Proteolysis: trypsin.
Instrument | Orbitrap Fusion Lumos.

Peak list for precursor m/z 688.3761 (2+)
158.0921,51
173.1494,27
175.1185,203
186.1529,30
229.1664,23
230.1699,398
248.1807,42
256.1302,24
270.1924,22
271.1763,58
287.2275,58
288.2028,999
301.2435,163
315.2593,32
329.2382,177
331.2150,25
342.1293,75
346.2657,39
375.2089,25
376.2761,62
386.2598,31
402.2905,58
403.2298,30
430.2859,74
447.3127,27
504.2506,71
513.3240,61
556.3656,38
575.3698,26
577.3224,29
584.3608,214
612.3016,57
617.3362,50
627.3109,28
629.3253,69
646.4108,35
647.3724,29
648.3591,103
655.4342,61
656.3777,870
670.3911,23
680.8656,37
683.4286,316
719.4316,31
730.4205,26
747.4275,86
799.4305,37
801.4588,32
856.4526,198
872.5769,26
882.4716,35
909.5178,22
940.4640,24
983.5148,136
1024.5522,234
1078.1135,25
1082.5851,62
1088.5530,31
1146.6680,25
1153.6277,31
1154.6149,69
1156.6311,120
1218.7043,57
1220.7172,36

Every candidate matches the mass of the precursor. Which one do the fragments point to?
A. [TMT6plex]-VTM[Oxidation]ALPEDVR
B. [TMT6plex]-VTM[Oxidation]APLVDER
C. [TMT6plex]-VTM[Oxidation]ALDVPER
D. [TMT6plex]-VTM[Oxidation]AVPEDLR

Option D, [TMT6plex]-VTM[Oxidation]AVPEDLR. Compare the matched b and y ions: 6 for A, 6 for B, 6 for C and 11 for D.

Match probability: 99%
Peak identities:
y1	175.12
y2	288.20
y3	403.23
y5	629.33
y7	799.43
b1	329.24
b2	430.29
b3	577.32
b4	648.36
b5	747.43
b8	1088.55
y1-NH3	158.09
y2-H2O	270.19
y2-NH3	271.18
y5-NH3	612.30
y8-CH4SO	882.47
y9-CH4SO	983.51
b3-CH4SO	513.32
b4-CH4SO	584.36
b5-CH4SO	683.43
b7-CH4SO	909.52
b8-CH4SO	1024.55
a1	301.24
a2	402.29
a5	719.43
precursor-CH4SO 2+	656.38
internal PED	342.13
intact tag	230.17